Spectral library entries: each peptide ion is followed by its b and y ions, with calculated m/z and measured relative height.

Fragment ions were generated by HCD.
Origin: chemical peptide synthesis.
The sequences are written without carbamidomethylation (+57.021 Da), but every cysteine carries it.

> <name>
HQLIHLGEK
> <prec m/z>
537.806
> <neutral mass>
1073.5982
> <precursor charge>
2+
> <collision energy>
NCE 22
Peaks
147.113 | 14 y1
266.125 | 90 b2
276.155 | 3 y2
315.180 | 2 b5^2+
333.177 | 17 y3
371.722 | 3 b6^2+
379.209 | 14 b3
446.261 | 17 y4
464.754 | 40 b8^2+
469.277 | 54 y8^2+
492.293 | 14 b4
583.320 | 22 y5
629.352 | 13 b5
696.404 | 22 y6
742.436 | 12 b6
799.457 | 6 b7
809.488 | 100 y7
928.500 | 11 b8
937.547 | 60 y8

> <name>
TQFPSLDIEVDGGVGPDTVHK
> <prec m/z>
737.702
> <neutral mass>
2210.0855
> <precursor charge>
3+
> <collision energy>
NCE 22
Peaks
147.113 | 1 y1
230.114 | 68 b2
284.172 | 1 y2
377.182 | 28 b3
426.732 | 1 y8^2+
455.243 | 1 y9^2+
483.754 | 2 y10^2+
541.267 | 3 y11^2+
590.801 | 1 y12^2+
674.351 | 1 b6
696.367 | 3 y6
753.389 | 11 y7
769.378 | 1 y15^2+
869.436 | 4 y17^2+
902.462 | 1 b8
909.479 | 5 y9
917.963 | 96 y18^2+
966.500 | 5 y10
991.497 | 100 y19^2+
1031.504 | 3 b9
1081.527 | 5 y11

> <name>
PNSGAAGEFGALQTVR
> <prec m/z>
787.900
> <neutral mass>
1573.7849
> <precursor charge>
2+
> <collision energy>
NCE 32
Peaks
175.119 | 17 y1
212.103 | 68 b2
274.187 | 4 y2
299.135 | 30 b3
356.156 | 18 b4
375.235 | 11 y3
427.194 | 21 b5
498.231 | 9 b6
503.294 | 14 y4
555.252 | 5 b7
616.378 | 13 y5
684.295 | 7 b8
687.415 | 9 y6
744.436 | 44 y7
891.505 | 59 y8
1020.547 | 19 y9
1077.569 | 100 y10
1148.606 | 71 y11
1219.643 | 24 y12
1276.664 | 31 y13
1363.696 | 52 y14
1477.739 | 13 y15

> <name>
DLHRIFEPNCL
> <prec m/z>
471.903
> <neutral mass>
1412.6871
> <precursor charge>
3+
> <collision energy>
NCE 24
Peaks
132.102 | 44 y1
229.118 | 4 b2
292.133 | 16 y2
318.185 | 1 b5^2+
366.177 | 3 b3
391.719 | 2 b6^2+
456.240 | 28 b7^2+
504.767 | 20 b8^2+
522.278 | 2 b4
561.788 | 100 b9^2+
635.362 | 2 b5
641.803 | 42 b10^2+
782.431 | 7 b6
911.473 | 21 b7
1122.569 | 2 b9

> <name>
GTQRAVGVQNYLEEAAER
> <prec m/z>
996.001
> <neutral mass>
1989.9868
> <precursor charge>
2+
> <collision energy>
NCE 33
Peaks
175.119 | 100 y1
287.135 | 10 b3
443.236 | 26 b4
446.236 | 66 y4
506.270 | 8 b10^2+
514.273 | 11 b5
575.278 | 44 y5
587.802 | 10 b11^2+
613.342 | 12 b6
704.321 | 10 y6
769.432 | 11 b8
817.405 | 19 y7
844.424 | 11 b16^2+
980.468 | 19 y8
1011.533 | 19 b10
1094.511 | 12 y9
1174.596 | 11 b11
1222.570 | 39 y10
1287.680 | 10 b12
1378.660 | 57 y12
1416.723 | 11 b13
1477.728 | 30 y13
1545.766 | 31 b14
1548.765 | 20 y14

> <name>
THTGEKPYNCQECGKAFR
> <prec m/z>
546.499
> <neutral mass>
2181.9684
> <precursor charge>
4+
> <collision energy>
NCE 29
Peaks
175.119 | 4 y1
239.114 | 53 b2
322.187 | 3 y2
340.162 | 7 b3
369.689 | 9 y6^2+
393.224 | 9 y3
434.211 | 2 y7^2+
498.240 | 4 y8^2+
510.559 | 16 y12^3+
526.226 | 7 b5
553.257 | 7 y13^3+
578.255 | 7 y9^2+
578.341 | 5 y5
594.759 | 2 b10^2+
615.279 | 18 y15^3+
635.277 | 12 y10^2+
648.961 | 100 y16^3+
654.321 | 5 b6
716.808 | 8 y11^2+
723.309 | 5 b12^2+
738.372 | 8 y6
751.373 | 7 b7
765.335 | 29 y12^2+
829.382 | 3 y13^2+
867.414 | 4 y7
995.473 | 2 y8

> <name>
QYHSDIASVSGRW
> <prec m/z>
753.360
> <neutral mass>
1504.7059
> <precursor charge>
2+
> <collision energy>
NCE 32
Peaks
205.097 | 2 y1
418.220 | 4 y3
429.188 | 28 b3
505.252 | 26 y4
604.320 | 11 y5
607.799 | 71 y11^2+
631.247 | 4 b5
651.315 | 16 b12^2+
689.331 | 10 y12^2+
691.352 | 36 y6
762.389 | 66 y7
815.368 | 2 b7
875.473 | 51 y8
990.500 | 52 y9
1077.532 | 100 y10
1214.591 | 40 y11

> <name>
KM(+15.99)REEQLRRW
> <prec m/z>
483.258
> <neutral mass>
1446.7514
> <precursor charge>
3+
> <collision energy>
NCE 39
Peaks
205.097 | 11 y1
259.153 | 6 y3^2+
315.695 | 13 y4^2+
361.198 | 36 y2
379.725 | 100 y5^2+
444.246 | 76 y6^2+
466.237 | 10 b7^2+
508.767 | 48 y7^2+
544.287 | 6 b8^2+
586.818 | 6 y8^2+

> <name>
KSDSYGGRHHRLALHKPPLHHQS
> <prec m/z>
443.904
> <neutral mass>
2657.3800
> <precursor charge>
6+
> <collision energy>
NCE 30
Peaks
106.050 | 46 y1
234.108 | 14 y2
359.685 | 11 y6^2+
371.167 | 19 y3
408.212 | 100 y7^2+
426.204 | 18 b8^2+
508.226 | 19 y4
526.946 | 17 b14^3+
572.633 | 70 b15^3+
615.331 | 17 b16^3+
632.849 | 38 y11^2+
718.363 | 17 y6
815.416 | 28 y7